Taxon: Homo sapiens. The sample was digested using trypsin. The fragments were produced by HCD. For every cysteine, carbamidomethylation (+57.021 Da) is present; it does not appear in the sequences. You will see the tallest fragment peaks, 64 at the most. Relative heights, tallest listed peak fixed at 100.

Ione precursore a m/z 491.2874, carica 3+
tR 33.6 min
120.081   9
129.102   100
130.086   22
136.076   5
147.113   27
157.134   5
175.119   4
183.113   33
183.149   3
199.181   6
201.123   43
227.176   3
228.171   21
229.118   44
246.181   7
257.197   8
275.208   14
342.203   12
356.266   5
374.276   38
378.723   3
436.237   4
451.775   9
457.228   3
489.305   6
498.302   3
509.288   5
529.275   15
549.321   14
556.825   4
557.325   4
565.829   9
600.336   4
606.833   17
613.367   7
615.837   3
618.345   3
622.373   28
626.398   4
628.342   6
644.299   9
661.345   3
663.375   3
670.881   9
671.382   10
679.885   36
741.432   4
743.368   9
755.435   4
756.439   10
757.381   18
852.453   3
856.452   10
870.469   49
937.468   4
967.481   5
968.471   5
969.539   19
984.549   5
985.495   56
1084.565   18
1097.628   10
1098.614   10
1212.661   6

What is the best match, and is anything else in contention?
IDLLDRKEDVKK
Reliability: 0.99

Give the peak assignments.
ion	m/z
y1	147.11
y2	275.21
y3	374.28
y4	489.31
y5	618.35
y7²⁺	451.78
y8²⁺	509.29
y9²⁺	565.83
y10²⁺	622.37
y11²⁺	679.89
b2	229.12
b3	342.20
b11²⁺	663.38
y1-H2O	129.10
y1-NH3	130.09
y2-H2O	257.20
y3-H2O	356.27
y5-H2O	600.34
y9-H2O²⁺	556.83
y10-H2O²⁺	613.37
y11-H2O²⁺	670.88
a2	201.12
DLLD internal	457.23
LLDR internal	498.30
DRKE internal	529.28
y9-H2O²⁺ iso1	557.33
y11-H2O²⁺ iso1	671.38

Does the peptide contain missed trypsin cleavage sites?
3, namely after R6, K7 and K11.

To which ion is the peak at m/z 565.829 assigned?
At m/z 565.829: y9²⁺, corresponding to the last 9 residues (LDRKEDVKK), charge 2+.

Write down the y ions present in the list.
y1, y2, y3, y4, y5, y7, y8, y9, y10 and y11.

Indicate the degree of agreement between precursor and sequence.
The calculated m/z equals 491.2875; accordingly, the error equals -0.2 ppm.